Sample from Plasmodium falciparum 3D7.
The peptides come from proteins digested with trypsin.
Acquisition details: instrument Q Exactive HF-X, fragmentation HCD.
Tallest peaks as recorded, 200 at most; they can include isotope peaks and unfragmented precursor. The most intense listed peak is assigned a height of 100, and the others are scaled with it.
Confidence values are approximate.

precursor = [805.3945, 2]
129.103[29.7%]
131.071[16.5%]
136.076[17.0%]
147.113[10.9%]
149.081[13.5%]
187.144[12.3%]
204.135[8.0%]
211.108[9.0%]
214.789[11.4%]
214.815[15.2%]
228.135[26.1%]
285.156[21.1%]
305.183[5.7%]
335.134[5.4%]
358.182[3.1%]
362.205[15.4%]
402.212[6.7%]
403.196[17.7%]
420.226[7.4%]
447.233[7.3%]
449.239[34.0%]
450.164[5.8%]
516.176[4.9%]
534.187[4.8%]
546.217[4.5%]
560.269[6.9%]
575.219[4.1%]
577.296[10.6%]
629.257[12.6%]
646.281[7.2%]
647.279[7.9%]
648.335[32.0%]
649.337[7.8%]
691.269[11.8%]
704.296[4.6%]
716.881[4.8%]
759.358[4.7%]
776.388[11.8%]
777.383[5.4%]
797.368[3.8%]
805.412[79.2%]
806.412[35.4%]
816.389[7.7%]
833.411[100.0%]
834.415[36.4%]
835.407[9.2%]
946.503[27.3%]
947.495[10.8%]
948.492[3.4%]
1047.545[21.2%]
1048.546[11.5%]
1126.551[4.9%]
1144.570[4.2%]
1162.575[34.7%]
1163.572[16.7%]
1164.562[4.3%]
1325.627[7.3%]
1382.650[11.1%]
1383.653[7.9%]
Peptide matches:
  LNGYDTIGQAQSGTGK - firm, 99%
Mods: none
Error: +0.1 ppm
Matched intensity: 63%
Backbone bonds with an ion: 14 of 15
Protein: RNA helicase (PF3D7_1468700, Q8IKF0)
Species: Plasmodium falciparum
Observed mass: 1608.774 Da
Peptide ends: one end was not made by the enzyme
Peak assignments:
| m/z | ion |
|---|---|
| 147.11 | y1 +K |
| 204.14 | y2 +G |
| 305.18 | y3 +T |
| 362.21 | y4 +G |
| 449.24 | y5 +S |
| 577.30 | y6 +Q |
| 648.34 | y7 +A |
| 776.39 | y8 +Q |
| 833.41 | y9 +G |
| 946.50 | y10 +I |
| 1047.55 | y11 +T |
| 1162.58 | y12 +D |
| 1325.63 | y13 +Y |
| 1382.65 | y14 +G |
| 228.14 | b2 +LN |
| 285.16 | b3 +G |
| 129.10 | y1-18 |
| 560.27 | y6-17 |
| 1144.57 | y12-18 |
| 211.11 | b2-17 |
| 546.22 | b5-17 |
| 646.28 | b6-18 |
| 816.39 | b8-18 |
| 335.13 | int NGY |
| 450.16 | int NGYD |
| 136.08 | imm(Y) |
| 649.34 | y7 13C |
| 834.42 | y9 13C |
| 1048.55 | y11 13C |
| 1163.57 | y12 13C |
| 1383.65 | y14 13C |